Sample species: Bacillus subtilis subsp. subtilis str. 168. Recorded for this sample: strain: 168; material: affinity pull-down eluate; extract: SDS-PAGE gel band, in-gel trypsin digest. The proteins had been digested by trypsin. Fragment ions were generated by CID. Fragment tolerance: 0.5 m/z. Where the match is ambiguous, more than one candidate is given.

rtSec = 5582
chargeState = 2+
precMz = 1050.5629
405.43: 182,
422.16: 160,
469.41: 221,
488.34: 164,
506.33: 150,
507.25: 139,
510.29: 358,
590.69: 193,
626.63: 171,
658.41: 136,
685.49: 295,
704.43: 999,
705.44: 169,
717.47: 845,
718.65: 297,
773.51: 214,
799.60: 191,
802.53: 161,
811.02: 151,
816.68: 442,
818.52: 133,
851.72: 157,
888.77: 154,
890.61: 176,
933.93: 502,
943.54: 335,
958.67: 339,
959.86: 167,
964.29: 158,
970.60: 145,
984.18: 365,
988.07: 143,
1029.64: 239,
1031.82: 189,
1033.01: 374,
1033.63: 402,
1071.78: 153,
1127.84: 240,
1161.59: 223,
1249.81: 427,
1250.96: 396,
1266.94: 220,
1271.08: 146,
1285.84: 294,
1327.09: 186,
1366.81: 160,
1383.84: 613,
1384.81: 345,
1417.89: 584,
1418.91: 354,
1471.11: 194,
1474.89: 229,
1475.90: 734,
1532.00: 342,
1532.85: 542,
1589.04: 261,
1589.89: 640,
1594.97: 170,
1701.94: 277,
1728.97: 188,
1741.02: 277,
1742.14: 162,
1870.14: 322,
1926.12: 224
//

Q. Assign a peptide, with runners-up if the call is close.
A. TLAIIGGGPAGYAAAVSAAQQGR - near certain, 99%

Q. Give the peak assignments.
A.
* 488.34 = y4
* 626.63 = b7
* 717.47 = y7
* 718.65 = y7 M+1
* 799.60 = y8-NH3
* 816.68 = y8
* 851.72 = b10 or y19^2
* 890.61 = b11-H2O
* 943.54 = y21^2
* 958.67 = y10
* 959.86 = y10 M+1
* 1029.64 = y11
* 1071.78 = b12
* 1249.81 = y13
* 1250.96 = y13 M+1
* 1383.84 = b16
* 1384.81 = b16 M+1
* 1417.89 = y15
* 1418.91 = y15 M+1
* 1474.89 = y16
* 1532.00 = y17
* 1589.04 = y18
* 1594.97 = b19-H2O
* 1701.94 = y19
* 1741.02 = b20
* 1742.14 = b20 M+1
* 1926.12 = b22

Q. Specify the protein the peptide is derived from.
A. Dihydrolipoyl dehydrogenase (acoL, O34324), residues 2 to 24.

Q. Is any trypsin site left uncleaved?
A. No missed cleavages.

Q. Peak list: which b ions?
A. b7, b12, b16, b20 and b22.